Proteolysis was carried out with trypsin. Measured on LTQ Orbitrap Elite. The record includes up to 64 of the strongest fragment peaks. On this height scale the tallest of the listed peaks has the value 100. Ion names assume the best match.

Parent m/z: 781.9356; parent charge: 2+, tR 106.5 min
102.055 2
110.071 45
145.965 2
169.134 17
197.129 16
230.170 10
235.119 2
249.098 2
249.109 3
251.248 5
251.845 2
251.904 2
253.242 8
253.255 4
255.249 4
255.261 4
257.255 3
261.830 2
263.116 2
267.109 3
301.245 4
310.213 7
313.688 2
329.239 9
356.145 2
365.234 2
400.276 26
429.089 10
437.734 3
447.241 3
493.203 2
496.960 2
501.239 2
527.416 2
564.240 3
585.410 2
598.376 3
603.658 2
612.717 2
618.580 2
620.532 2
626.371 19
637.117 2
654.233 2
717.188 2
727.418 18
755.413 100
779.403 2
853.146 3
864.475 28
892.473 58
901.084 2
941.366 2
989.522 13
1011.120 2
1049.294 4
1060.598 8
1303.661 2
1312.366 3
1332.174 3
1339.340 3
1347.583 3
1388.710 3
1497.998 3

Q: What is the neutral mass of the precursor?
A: 1561.857 Da, calculated as (m/z − 1.00728) × 2.

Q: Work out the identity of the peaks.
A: 755.413 -> b5 | 892.473 -> b6 | 110.071 -> imm. H | 864.475 -> a6 | 400.276 -> b2 | 626.371 -> b4 | 727.418 -> a5 | 169.134 -> int(PV-CO) | 197.129 -> int(PV) | 989.522 -> b7 | 230.170 -> tag ion | 329.239 -> b1 | 310.213 -> int(PVL) | 301.245 -> a1 | 598.376 -> a4 | 249.109 -> y2 | 267.109 -> int(EH) | 437.734 -> b6-H2O 2+ | 249.098 -> int(EH-H2O) | 102.055 -> imm. E | 493.203 -> int(PEEH) | 356.145 -> int(PEE) | 235.119 -> int(HP)

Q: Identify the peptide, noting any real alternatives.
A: (+229.16)-VAPEEHPVLLTE
Estimated probability: 0.95

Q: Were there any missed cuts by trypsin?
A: Zero.

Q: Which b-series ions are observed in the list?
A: b1, b2, b4, b5, b6 and b7.

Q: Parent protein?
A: Actin, cytoplasmic-like (A0A3Q2CLN0), residues 96 to 107 (shared; other genes: 4).

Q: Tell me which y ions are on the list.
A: y2.